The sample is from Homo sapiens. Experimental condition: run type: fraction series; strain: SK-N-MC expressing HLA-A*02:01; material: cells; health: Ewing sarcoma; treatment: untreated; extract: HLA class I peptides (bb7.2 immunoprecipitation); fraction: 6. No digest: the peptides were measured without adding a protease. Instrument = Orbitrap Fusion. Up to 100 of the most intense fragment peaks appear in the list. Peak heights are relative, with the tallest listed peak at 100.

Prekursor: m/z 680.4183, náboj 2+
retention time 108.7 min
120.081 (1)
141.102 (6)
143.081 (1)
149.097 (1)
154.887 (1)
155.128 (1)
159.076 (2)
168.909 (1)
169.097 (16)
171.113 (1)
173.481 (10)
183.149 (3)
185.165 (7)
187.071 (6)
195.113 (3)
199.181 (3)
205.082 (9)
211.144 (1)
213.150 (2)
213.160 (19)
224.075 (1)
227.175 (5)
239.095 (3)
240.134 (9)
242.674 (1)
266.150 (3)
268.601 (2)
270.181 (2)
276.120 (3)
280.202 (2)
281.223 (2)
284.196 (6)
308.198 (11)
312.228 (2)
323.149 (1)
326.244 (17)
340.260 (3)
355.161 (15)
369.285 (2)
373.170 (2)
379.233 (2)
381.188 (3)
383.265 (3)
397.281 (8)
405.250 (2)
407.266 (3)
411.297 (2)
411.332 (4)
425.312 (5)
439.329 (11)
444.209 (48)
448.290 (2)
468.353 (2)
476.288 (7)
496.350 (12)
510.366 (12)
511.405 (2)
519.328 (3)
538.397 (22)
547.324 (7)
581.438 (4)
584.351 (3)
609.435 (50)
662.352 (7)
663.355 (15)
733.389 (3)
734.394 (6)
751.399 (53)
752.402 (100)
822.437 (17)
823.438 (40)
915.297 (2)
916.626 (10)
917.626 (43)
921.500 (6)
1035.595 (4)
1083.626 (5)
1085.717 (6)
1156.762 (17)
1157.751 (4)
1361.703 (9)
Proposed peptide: VLLLVAPPLPAADA, 99%
Modifications: none
Calculated mass: 1358.8173 Da
Error: +3.5 ppm
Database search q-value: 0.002
Order not fixed by the main ion series: V1-L2, P7-L9, P10-A11, D13-A14
Ions assigned: 185.165 = a(2), 187.071 = y(2)-H2O, 205.082 = y(2), 213.160 = b(2), 240.134 = PAA internal, 266.150 = APP internal, 276.120 = y(3), 284.196 = LVA internal, 308.198 = PPL internal, 326.244 = b(3), 340.260 = LLL internal, 355.161 = PAAD internal, 379.233 = APPL internal, 397.281 = LLVA internal, 405.250 = PPLP internal, 411.332 = a(4), 439.329 = b(4), 444.209 = y(5), 476.288 = PPLPA internal, 538.397 = b(5), 547.324 = PPLPAA internal, 581.438 = a(6), 609.435 = b(6), 733.389 = y(8)-H2O, 751.399 = y(8), 822.437 = y(9), 916.626 = b(9), 921.500 = y(10)